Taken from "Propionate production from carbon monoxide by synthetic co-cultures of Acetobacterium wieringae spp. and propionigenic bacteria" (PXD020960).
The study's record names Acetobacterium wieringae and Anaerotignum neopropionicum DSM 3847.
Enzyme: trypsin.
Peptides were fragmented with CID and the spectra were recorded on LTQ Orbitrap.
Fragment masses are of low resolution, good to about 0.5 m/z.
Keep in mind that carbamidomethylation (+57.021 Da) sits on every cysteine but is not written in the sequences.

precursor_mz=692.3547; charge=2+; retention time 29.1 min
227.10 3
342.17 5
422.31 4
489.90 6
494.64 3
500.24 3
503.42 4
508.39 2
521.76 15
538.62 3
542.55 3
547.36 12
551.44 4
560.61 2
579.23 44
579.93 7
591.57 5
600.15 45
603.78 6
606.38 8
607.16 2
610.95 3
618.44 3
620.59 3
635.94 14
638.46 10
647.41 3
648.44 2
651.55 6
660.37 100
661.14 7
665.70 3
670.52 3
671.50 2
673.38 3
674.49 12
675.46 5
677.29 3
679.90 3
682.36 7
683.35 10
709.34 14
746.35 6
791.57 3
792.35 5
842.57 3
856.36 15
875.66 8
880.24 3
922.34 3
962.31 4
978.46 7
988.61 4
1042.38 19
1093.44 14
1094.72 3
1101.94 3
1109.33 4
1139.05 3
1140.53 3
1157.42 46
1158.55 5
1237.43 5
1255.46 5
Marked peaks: {"y3 +FKK": 422.31, "y4 +E": 551.44, "y5 +S": 638.46, "y6 +A": 709.34, "y7 +M(+15.99)": 856.36, "y8 +W": 1042.38, "y8(2+)": 521.76, "y9 +D": 1157.42, "y9(2+)": 579.23, "y10(2+) +I": 635.94, "b2 +II": 227.10, "b3 +D": 342.17, "b6 +WM(+15.99)A": 746.35, "b8 +SE": 962.31, "b9 +F": 1109.33, "b10 +K": 1237.43, "y9-NH3": 1140.53, "a4": 500.24, "prec-H2O(2+)": 683.35, "y9+i": 1158.55}
Candidate sequences:
1. IIDWM(+15.99)ASEFKK | 0.99
Modifications: oxidation on M5 | Theoretical neutral mass: 1382.6904 Da | Error: +3.2 ppm | Share of listed intensity explained: 41% | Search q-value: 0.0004 | Neutral mass: 1382.695 Da | Residues the ladder does not order: none